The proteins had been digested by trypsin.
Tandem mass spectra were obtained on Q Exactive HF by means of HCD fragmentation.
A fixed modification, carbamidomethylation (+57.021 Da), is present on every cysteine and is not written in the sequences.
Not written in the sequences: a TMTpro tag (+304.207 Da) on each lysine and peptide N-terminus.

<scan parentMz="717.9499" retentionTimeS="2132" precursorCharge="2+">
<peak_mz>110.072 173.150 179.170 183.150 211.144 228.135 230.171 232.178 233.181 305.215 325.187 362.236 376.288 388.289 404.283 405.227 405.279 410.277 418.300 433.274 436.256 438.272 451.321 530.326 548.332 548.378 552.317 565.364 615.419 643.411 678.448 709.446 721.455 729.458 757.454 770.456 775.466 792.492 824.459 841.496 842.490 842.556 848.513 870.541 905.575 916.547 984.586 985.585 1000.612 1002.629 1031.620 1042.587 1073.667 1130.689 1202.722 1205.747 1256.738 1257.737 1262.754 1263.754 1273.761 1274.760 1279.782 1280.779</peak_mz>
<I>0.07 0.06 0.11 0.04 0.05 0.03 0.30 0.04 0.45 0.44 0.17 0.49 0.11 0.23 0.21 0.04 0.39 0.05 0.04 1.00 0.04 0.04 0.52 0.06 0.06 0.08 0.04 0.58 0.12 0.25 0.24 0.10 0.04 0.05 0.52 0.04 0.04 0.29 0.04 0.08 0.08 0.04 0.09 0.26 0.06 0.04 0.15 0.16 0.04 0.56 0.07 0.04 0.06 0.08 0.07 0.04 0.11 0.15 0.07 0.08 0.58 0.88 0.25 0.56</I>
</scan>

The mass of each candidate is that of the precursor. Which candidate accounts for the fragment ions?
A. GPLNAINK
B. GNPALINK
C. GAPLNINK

C fits best.

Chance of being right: 99%
What each peak is: internal PL-CO 183.150; internal PL 211.144; internal LN 228.135; whole tag 305.215; internal PLN 325.187; b1 362.236; a2 405.279; b2 433.274; internal PLNI 438.272; y1 451.321; b3 530.326; y2-NH3 548.332; internal PLNIN 552.317; y2 565.364; a4 615.419; b4 643.411; y3 678.448; a5 729.458; b5 757.454; y4-NH3 775.466; y4 792.492; b6 870.541; y5 905.575; b7 984.586; b7 13C 985.585; y6 1002.629; y7 1073.667